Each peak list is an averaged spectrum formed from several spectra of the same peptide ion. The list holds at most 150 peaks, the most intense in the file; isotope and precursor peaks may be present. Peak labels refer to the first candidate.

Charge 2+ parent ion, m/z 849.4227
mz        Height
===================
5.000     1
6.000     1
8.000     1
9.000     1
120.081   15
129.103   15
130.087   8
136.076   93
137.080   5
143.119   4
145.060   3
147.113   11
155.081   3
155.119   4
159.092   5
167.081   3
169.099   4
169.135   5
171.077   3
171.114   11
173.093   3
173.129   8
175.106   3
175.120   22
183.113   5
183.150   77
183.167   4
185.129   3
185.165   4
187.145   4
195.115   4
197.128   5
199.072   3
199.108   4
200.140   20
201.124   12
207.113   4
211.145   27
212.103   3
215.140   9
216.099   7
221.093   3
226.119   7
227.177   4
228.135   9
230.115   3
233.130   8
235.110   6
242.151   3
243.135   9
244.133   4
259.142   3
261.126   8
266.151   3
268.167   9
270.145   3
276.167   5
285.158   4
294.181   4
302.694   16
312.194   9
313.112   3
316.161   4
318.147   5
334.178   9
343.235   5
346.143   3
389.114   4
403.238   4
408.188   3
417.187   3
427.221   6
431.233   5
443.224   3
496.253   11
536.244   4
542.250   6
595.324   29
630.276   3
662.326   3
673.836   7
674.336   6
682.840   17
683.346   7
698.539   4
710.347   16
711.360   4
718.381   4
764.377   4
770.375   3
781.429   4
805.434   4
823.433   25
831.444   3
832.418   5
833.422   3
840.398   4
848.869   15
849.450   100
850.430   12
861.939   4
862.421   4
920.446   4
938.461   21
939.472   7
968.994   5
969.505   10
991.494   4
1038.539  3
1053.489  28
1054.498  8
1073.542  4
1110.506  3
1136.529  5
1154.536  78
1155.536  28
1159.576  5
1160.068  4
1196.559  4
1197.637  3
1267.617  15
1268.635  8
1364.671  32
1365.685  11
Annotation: Imm-Y = 136.08 | Imm-Y 13C = 137.08 | a2 = 143.12 | b2 = 171.11 | y1 = 175.12 | internal PI-CO = 183.15 | internal IT-CO = 187.15 | internal IT-H2O = 197.13 | internal PI = 211.15 | internal IT = 215.14 | internal GY = 221.09 | internal YP-CO = 233.13 | internal YP = 261.13 | internal PIT-H2O = 294.18 | internal PIT = 312.19 | b3-H2O = 316.16 | internal GYP = 318.15 | b3 = 334.18 | a4 = 403.24 | internal PITD = 427.22 | b4 = 431.23 | y3 = 496.25 | internal DVYT(+57.02) = 536.24 | internal PITDD = 542.25 | y4 = 595.32 | y11-H2O++ = 673.84 | y11-H2O++ 13C = 674.34 | y11++ = 682.84 | y11++ 13C = 683.35 | y5 = 710.35 | y5 13C = 711.36 | y12++ = 764.38 | y6-H2O = 805.43 | y6 = 823.43 | y7-H2O = 920.45 | y7 = 938.46 | y7 13C = 939.47 | y8 = 1053.49 | y8 13C = 1054.50 | y9-H2O = 1136.53 | y9 = 1154.54 | y9 13C = 1155.54 | y10 = 1267.62 | y10 13C = 1268.64 | y11 = 1364.67 | y11 13C = 1365.69
Match: LGYPITDDLDVYT(+57.02)R - secure, 99%
Formula: C76H116N18O26
Calculated mass: 1696.8308 Da
Intensity explained: 59%
Bond coverage: 11 of 13

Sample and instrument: Sample origin: Escherichia coli. The fragmentation method was HCD.